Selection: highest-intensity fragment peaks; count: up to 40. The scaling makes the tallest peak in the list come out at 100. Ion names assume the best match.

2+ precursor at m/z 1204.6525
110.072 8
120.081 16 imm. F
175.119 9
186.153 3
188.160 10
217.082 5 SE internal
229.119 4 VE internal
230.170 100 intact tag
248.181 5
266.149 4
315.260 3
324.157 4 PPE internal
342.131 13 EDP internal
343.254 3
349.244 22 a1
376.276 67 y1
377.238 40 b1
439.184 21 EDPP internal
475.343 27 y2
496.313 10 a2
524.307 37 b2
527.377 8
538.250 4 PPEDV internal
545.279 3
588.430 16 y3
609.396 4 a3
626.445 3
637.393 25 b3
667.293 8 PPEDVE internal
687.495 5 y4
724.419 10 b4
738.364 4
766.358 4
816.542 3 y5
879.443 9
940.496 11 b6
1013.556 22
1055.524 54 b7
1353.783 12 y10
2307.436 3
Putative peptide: [+229.1629]-FFLSSEDPPEDVEVIVK[+229.1629]
Conf.: confident
Alternatives: none
Precursor error: -1.0 ppm; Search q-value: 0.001; Source protein: Apoptotic protease-activating factor 1 (Apaf1, O88879); Organism: Mus musculus; Measured neutral mass: 2407.290 Da; Order taken from the database: S5-E6, P8-V12

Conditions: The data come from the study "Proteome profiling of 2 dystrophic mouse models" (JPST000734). Species: Mus musculus. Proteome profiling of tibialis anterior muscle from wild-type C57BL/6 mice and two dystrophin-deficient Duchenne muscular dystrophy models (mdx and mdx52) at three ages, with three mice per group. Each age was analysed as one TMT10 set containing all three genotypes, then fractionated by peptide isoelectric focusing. Experimental condition: strain: C57BL/6 background; material: tibialis anterior muscle; health: mixed: healthy and Duchenne muscular dystrophy models; multiplexed genotypes: wild type, mdx, mdx52 (3 mice each); fraction: IEF fraction 09. The protease here was trypsin. Spectra were recorded on Q Exactive using HCD fragmentation.